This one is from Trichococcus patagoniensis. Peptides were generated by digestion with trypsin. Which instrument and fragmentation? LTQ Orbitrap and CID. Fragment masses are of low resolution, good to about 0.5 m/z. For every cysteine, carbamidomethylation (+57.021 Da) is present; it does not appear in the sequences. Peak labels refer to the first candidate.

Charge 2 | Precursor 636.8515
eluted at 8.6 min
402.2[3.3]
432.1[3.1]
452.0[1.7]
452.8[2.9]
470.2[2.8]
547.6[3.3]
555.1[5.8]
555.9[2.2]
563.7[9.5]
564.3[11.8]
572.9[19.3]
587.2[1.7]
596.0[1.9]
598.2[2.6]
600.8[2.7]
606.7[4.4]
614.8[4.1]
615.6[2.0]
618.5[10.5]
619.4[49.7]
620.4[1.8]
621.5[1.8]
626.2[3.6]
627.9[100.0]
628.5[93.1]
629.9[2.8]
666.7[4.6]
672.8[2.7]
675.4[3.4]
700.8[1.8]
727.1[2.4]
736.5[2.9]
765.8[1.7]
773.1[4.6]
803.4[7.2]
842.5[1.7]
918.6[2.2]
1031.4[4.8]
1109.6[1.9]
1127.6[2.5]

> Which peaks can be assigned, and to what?
y6++ = 402.2, y3 = 432.1, b4 = 470.2, b9++ or y9-H2O++ = 563.7, y9++ = 572.9, b5 = 598.2, precursor-H2O++ = 627.9, y5 = 675.4, y6 = 803.4, y7 = 918.6, y8 = 1031.4, y9-NH3 = 1127.6

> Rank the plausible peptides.
#1 QILDKNEREK [very strong]

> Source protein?
Large ribosomal subunit assembly factor BipA (bipA, A0A2T5IRC9), residues 594 to 603.

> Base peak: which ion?
That peak, m/z 627.9, is precursor-H2O++: the whole peptide after loss of water.

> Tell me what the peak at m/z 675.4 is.
You are looking at y5 at m/z 675.4, which corresponds to the last 5 residues (NEREK), charge 1+.